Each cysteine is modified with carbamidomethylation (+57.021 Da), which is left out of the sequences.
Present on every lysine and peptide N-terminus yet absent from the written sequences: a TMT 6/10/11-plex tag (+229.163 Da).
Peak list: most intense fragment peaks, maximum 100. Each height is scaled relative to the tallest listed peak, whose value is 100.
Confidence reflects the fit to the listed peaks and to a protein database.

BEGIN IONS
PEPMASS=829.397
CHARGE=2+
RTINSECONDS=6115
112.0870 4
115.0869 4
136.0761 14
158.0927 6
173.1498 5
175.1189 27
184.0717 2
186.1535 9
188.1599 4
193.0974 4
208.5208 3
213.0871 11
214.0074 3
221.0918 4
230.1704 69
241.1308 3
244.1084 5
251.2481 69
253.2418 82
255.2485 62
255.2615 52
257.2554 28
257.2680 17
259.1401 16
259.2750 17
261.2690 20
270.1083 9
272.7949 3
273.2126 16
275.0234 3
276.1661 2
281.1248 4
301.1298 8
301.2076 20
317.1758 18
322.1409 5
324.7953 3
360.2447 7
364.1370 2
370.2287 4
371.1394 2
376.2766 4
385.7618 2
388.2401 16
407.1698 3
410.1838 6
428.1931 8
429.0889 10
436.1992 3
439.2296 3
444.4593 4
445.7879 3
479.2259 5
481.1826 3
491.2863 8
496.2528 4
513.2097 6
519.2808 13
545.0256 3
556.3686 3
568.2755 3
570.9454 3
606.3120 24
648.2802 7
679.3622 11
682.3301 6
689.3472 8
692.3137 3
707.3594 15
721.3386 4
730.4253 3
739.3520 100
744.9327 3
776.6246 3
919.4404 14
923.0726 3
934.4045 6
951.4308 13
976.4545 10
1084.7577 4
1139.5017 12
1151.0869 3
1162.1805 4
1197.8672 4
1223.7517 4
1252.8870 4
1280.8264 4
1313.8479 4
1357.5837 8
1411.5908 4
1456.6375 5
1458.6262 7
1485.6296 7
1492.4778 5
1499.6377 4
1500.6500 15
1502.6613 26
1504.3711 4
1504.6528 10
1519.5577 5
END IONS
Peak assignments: 112.0870 [imm. R-17], 136.0761 [imm. Y], 158.0927 [y1-17], 175.1189 [y1], 230.1704 [cleaved tag], 259.1401 [y2-17], 270.1083 [int(PDG)], 273.2126 [a1], 276.1661 [y2], 301.1298 [int(GWG)], 301.2076 [b1], 322.1409 [int(GYT)], 360.2447 [a2], 370.2287 [b2-18], 388.2401 [b2], 407.1698 [int(WGY)], 439.2296 [y3], 479.2259 [y4-17], 491.2863 [a3], 496.2528 [y4], 513.2097 [int(PDGWG)], 519.2808 [b3], 606.3120 [b4], 679.3622 [a5], 682.3301 [y5], 689.3472 [b5-18], 707.3594 [b5], 721.3386 [y6-18], 739.3520 [y6], 919.4404 [b7], 934.4045 [y8-17], 951.4308 [y8], 976.4545 [b8], 1139.5017 [y10], 1357.5837 [y12]
Interpretation: ASMSTPDGWGYTR
How sure: 99%
Modifications: only the fixed ones; Monoisotopic mass: 1656.7769 Da; Specificity: one end was not made by the enzyme; Order taken from the database: P6-D7

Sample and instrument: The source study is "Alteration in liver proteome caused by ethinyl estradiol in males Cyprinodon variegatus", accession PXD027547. The sample comes from Cyprinodon variegatus. Conditions of this sample: run type: fraction series; material: liver; sex: male; TMT mix: 5 ethinyl estradiol 100 ng/L pools and 5 solvent control (DMSO) pools; time: 7 days exposure. Proteolytic enzyme: trypsin. Instrument used: LTQ Orbitrap Elite.